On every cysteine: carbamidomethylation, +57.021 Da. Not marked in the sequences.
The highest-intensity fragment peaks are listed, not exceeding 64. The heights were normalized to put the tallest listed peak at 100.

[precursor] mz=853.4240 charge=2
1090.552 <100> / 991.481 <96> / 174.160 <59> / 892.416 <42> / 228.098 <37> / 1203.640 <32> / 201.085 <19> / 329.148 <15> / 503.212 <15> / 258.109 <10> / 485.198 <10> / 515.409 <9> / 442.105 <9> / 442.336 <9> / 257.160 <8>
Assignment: SSAEQIVVCTENLQK - 0.90
PTMs: only the fixed ones
Bond coverage: 4 of 14
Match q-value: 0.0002
Source protein: Lon protease homolog, mitochondrial (lonp-1, O44952)
Position in protein: 755-769
Species: Caenorhabditis elegans
Observed mass: 1704.833 Da
Stretches of unproven order: S1-Q5, C9-K15
Peak annotations: 201.085 AE internal | 228.098 b3-18 | 257.160 y2-18 | 258.109 EQ internal | 485.198 b5-18 | 503.212 b5 | 892.416 y7 | 991.481 y8 | 1090.552 y9 | 1203.640 y10

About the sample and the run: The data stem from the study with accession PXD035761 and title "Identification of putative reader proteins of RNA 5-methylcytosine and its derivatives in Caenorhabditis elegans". Organism(s): Caenorhabditis elegans. Sample details: material: whole worm lysate, RNA bait pulldown; time: gravid adult; medium: NGM plates with E. coli HB101. enzyme=trypsin. Acquired on Q Exactive. Peaks come from MaxQuant's processed lists, in which most multiply charged fragments are given as 1+.